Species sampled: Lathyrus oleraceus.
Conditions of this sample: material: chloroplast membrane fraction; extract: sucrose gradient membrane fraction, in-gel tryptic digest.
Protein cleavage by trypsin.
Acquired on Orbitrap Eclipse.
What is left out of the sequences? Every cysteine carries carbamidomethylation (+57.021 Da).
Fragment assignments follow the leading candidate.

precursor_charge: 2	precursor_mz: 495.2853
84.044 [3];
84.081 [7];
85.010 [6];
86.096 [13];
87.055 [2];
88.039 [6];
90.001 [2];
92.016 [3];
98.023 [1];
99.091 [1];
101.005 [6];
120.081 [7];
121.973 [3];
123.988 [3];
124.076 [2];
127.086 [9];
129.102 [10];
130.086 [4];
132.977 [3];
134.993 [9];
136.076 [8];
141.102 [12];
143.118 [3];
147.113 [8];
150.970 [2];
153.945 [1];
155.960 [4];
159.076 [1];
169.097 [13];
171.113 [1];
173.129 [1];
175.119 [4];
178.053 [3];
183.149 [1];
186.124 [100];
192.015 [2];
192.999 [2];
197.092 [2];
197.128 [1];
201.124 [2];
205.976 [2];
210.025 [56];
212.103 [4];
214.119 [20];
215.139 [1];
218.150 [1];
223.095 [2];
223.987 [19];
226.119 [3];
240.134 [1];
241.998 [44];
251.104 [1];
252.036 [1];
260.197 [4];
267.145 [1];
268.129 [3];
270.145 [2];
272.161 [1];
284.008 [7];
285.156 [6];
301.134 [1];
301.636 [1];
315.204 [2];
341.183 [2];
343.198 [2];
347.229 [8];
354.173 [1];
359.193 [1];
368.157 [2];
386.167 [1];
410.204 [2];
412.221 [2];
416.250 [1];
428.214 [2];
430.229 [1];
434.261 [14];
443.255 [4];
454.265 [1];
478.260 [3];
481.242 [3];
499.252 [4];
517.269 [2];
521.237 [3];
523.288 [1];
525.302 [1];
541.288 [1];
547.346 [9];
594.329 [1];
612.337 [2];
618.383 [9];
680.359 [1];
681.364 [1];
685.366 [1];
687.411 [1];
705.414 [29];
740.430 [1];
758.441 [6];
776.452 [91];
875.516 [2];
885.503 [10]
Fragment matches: 186.12 a(2); 776.45 y(8); 705.41 y(7); 214.12 b(2); 434.26 y(4); 86.10 immonium L/I; 129.10 y(1)-H2O; 618.38 y(6); 547.35 y(5); 147.11 y(1); 347.23 y(3); 84.08 immonium K-NH3; 285.16 b(3); 758.44 y(8)-H2O; 130.09 y(1)-NH3; 260.20 y(2); 268.13 b(3)-NH3; 143.12 internal VA-CO; 87.06 a(1); 343.20 internal ASAL; 197.09 b(2)-NH3; 201.12 internal LS; 875.52 y(9); 272.16 internal SAL; 171.11 internal VA; 173.13 internal LS-CO; 687.41 y(7)-H2O; 359.19 internal SALS; 416.25 y(4)-H2O; 159.08 internal AS; 267.15 b(3)-H2O; 354.17 b(4)-H2O
Proposed sequence: NVASALSSLK (99%)
Formula: C42H76N12O15; Calculated mass: 988.5553 Da; Precursor mass error: +0.7 ppm; Share of listed intensity explained: 53%; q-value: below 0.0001; Protein's organism: Pisum sativum; Precursor neutral mass: 988.556 Da; Residues whose order the peaks leave open: none